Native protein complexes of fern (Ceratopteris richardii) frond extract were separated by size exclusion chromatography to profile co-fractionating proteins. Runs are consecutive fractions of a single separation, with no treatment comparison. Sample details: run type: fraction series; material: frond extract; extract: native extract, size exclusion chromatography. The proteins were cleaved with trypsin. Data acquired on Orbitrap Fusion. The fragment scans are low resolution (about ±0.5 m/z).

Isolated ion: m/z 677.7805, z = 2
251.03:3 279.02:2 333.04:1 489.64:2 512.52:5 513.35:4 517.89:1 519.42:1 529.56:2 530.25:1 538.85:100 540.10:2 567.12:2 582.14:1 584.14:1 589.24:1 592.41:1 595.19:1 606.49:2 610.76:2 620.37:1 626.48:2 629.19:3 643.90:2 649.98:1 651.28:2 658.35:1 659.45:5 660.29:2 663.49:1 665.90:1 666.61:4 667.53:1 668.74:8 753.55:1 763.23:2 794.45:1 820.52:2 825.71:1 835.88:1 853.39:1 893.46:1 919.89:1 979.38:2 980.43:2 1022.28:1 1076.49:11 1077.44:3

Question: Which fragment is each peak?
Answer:
979.38  y8
1076.49  y9 +P
538.85  y9^2+
251.03  a2
668.74  prec-H2O^2+
1077.44  y9 isotope

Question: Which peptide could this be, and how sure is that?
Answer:
1) DYPSEDEWSAR 99%

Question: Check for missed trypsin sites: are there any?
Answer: No.